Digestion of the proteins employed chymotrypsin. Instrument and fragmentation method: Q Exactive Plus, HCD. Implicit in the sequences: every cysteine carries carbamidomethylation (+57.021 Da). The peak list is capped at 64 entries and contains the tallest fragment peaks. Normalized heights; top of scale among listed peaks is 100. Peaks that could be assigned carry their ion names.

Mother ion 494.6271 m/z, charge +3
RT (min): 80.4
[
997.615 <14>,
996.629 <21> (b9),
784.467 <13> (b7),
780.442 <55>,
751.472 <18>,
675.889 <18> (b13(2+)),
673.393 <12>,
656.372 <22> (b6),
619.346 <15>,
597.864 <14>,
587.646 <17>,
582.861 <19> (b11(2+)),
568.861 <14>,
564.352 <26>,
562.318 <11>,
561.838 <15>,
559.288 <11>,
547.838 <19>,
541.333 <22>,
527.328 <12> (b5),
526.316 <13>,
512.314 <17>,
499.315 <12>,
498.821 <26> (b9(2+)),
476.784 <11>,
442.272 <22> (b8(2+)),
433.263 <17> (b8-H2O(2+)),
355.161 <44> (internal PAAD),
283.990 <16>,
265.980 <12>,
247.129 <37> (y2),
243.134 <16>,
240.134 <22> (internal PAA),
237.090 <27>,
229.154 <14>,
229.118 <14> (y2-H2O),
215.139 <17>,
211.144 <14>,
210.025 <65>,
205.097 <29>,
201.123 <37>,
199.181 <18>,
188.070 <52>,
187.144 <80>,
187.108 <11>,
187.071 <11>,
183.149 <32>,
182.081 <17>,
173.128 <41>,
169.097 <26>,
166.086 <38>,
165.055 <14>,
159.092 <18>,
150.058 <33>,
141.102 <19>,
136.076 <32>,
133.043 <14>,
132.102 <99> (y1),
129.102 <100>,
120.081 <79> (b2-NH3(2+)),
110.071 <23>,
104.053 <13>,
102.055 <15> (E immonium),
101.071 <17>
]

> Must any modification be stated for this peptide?
The answer is no.

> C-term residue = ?
L/I (leucine or isoleucine).

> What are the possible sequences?
RVSLAEKVIPAADL
Chance of being right: 0.99

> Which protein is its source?
Glycogen phosphorylase, brain form (PYGB, P11216), residues 650 to 663 (not unique: other genes encoding it, 2).

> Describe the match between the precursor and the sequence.
The error is -1.3 ppm, given a calculated m/z of 494.6277.

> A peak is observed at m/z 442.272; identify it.
The peak at m/z 442.272 comes from b8(2+), that is, the first 8 residues (RVSLAEKV), charge 2+.

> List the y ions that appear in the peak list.
y1 and y2.